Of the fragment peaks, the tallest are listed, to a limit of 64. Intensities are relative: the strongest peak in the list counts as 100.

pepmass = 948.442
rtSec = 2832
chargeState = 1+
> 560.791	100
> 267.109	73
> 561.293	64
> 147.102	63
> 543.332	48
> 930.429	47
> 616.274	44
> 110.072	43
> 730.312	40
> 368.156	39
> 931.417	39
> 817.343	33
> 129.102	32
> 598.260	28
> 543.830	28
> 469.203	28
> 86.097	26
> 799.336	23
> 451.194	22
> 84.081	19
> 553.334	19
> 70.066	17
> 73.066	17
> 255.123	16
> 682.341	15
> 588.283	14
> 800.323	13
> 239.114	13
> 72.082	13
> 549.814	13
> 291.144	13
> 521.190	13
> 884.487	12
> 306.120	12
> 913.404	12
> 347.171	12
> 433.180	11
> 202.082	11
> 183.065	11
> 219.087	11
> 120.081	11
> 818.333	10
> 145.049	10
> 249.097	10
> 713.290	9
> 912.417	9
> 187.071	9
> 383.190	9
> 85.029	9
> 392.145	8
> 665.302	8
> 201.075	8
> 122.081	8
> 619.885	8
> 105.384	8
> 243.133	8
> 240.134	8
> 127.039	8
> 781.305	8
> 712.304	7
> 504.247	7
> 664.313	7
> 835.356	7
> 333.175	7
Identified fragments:
mz,ion
333.175,y3 +NSI
682.341,y6 +TTF
267.109,b2 +HE
368.156,b3 +T
469.203,b4 +T
616.274,b5 +F
730.312,b6 +N
817.343,b7 +S
451.194,b4-H2O
598.260,b5-H2O
712.304,b6-H2O
713.290,b6-NH3
799.336,b7-H2O
800.323,b7-NH3
239.114,a2
930.429,prec-H2O
931.417,prec-NH3
202.082,int. NS
86.097,Imm-L/I
110.072,Imm-H
120.081,Imm-F
Leading candidate: HETTFNSI 99%
PTMs: none | Molecular formula: C41H61N11O15 | Calculated mass: 947.4349 Da | Bonds covered: 6 of 7 | Stretches of unproven order: H1-E2

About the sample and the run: Sample organism: Homo sapiens. Conditions of this sample: strain: HMy2.C1R transfected with HLA-B*40:02; material: B lymphoblastoid cells; extract: HLA class I-bound peptides (W6/32 immunoaffinity, acid elution). There was no protease digestion in this experiment. Which instrument and fragmentation? Q Exactive and HCD.